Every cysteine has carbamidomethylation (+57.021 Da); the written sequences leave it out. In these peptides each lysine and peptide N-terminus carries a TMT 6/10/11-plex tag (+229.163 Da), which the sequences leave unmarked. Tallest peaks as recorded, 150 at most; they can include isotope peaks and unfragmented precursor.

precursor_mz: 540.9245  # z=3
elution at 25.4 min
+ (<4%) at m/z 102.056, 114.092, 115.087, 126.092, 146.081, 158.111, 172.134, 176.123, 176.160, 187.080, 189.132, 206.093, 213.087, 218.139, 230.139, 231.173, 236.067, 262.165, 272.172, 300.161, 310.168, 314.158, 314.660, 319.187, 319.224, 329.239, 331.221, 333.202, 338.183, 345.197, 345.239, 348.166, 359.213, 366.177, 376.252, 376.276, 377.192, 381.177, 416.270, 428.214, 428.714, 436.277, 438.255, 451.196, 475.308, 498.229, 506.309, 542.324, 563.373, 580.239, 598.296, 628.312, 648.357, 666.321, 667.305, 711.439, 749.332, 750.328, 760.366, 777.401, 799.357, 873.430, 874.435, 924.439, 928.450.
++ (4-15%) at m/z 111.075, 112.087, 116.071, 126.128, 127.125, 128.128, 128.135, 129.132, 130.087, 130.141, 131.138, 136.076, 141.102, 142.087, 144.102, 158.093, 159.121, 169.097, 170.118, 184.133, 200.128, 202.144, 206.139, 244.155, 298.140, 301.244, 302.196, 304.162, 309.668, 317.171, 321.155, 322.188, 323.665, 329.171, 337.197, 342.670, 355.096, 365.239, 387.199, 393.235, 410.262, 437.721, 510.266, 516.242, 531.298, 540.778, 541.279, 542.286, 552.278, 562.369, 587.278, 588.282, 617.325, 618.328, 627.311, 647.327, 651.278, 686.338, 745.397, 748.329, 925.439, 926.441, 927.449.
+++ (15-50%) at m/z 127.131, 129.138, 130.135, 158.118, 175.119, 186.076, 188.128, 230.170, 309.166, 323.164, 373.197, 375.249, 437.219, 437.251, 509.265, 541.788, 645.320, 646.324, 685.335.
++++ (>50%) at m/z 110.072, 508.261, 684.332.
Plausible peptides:
1. YDHLDPAEM(+15.99)ER (0.99)
Error: +3.9 ppm; Share of listed intensity explained: 56%; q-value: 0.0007; Source protein: Heat shock 70 kDa protein 4L (Hspa4l, P48722); Location: 726-736; Taxon: Mus musculus; Neutral mass: 1619.752 Da
Peaks accounted for: 175.119 [y1+], 304.162 [y2+], 451.196 [y3+], 580.239 [y4+], 651.278 [y5+], 748.329 [y6+], 393.235 [b1+], 508.261 [b2+], 645.320 [b3+], 323.164 [b3++], 873.430 [b5+], 437.219 [b5++], 158.093 [y1-NH3+], 387.199 [y3-CH4SO+], 516.242 [y4-CH4SO+], 587.278 [y5-CH4SO+], 684.332 [y6-CH4SO+], 799.357 [y7-CH4SO+], 627.311 [b3-H2O+], 314.158 [b3-H2O++], 428.214 [b5-H2O++], 365.239 [a1+], 617.325 [a3+], 298.140 [internal PAE], 366.177 [internal DHL], 102.056 [imm(E)], 110.072 [imm(H)], 112.087 [imm(R-NH3)], 136.076 [imm(Y)], 230.170 [tag ion], 126.128 [reporter], 127.125 [reporter], 127.131 [reporter], 128.128 [reporter], 128.135 [reporter], 129.132 [reporter], 129.138 [reporter], 130.135 [reporter], 130.141 [reporter], 131.138 [reporter], 111.075 [imm(H) isotope], 176.123 [y1+ isotope], 231.173 [tag ion isotope], 314.660 [b3-H2O++ isotope], 323.665 [b3++ isotope], 428.714 [b5-H2O++ isotope], 437.721 [b5++ isotope], 509.265 [b2+ isotope], 510.266 [b2+ 2nd isotope], 588.282 [y5-CH4SO+ isotope], 618.328 [a3+ isotope], 628.312 [b3-H2O+ isotope], 685.335 [y6-CH4SO+ isotope], 686.338 [y6-CH4SO+ 2nd isotope], 749.332 [y6+ isotope], 874.435 [b5+ isotope]

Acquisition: Sample species: Mus musculus. Recorded for this sample: strain: C57BL/6 background; material: tibialis anterior muscle; health: mixed: healthy and Duchenne muscular dystrophy models; time: 80 weeks of age; multiplexed genotypes: wild type, mdx, mdx52 (3 mice each); fraction: IEF fraction 31. The digesting enzyme was trypsin. Instrument: Q Exactive (fragmentation by HCD).